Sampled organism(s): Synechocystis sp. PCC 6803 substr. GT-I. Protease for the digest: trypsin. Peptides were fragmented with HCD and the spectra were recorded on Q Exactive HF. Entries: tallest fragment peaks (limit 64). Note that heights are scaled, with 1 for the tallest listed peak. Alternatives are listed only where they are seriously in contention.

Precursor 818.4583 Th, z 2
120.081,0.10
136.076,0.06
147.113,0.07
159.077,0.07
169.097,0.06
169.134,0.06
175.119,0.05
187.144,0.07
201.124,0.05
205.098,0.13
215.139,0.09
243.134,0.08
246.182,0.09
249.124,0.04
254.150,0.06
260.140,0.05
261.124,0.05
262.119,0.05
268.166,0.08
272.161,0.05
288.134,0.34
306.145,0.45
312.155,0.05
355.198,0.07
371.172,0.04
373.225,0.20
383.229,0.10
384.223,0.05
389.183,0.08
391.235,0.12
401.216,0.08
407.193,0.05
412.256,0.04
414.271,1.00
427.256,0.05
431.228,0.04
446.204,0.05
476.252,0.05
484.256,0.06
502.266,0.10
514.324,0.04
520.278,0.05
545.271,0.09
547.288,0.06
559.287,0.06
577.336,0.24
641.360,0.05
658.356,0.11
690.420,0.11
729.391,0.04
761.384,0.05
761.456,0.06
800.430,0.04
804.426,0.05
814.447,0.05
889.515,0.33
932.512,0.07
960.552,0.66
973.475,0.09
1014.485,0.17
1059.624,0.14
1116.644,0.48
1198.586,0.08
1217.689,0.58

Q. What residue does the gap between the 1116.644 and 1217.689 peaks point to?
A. The difference is 101.045, which corresponds to threonine (T), residue mass 101.048.

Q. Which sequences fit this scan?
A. FGTITGVAAGALYPAVK
Confidence in the match: 0.99

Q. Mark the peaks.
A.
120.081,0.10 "F immonium"
136.076,0.06 "Y immonium"
147.113,0.07 "y1"
159.077,0.07 "internal GT"
169.097,0.06 "internal PA"
169.134,0.06 "unassigned"
175.119,0.05 "unassigned"
187.144,0.07 "internal TI-CO"
201.124,0.05 "unassigned"
205.098,0.13 "b2"
215.139,0.09 "internal TI"
243.134,0.08 "unassigned"
246.182,0.09 "y2"
249.124,0.04 "unassigned"
254.150,0.06 "internal GTI-H2O"
260.140,0.05 "unassigned"
261.124,0.05 "internal YP"
262.119,0.05 "unassigned"
268.166,0.08 "internal PAV"
272.161,0.05 "internal GTI"
288.134,0.34 "b3-H2O"
306.145,0.45 "b3"
312.155,0.05 "unassigned"
355.198,0.07 "unassigned"
371.172,0.04 "unassigned"
373.225,0.20 "unassigned"
383.229,0.10 "unassigned"
384.223,0.05 "unassigned"
389.183,0.08 "unassigned"
391.235,0.12 "unassigned"
401.216,0.08 "b4-H2O"
407.193,0.05 "unassigned"
412.256,0.04 "unassigned"
414.271,1.00 "y4"
427.256,0.05 "unassigned"
431.228,0.04 "internal YPAV"
446.204,0.05 "unassigned"
476.252,0.05 "unassigned"
484.256,0.06 "unassigned"
502.266,0.10 "b5-H2O"
514.324,0.04 "unassigned"
520.278,0.05 "b5"
545.271,0.09 "unassigned"
547.288,0.06 "unassigned"
559.287,0.06 "b6-H2O"
577.336,0.24 "y5"
641.360,0.05 "unassigned"
658.356,0.11 "b7-H2O"
690.420,0.11 "y6"
729.391,0.04 "b8-H2O"
761.384,0.05 "unassigned"
761.456,0.06 "y7"
800.430,0.04 "b9-H2O"
804.426,0.05 "unassigned"
814.447,0.05 "unassigned"
889.515,0.33 "y9"
932.512,0.07 "unassigned"
960.552,0.66 "y10"
973.475,0.09 "unassigned"
1014.485,0.17 "unassigned"
1059.624,0.14 "y11"
1116.644,0.48 "y12"
1198.586,0.08 "unassigned"
1217.689,0.58 "y13"

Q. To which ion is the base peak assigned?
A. The peak at m/z 414.271 belongs to y4, i.e. the last 4 residues (PAVK), charge 1+.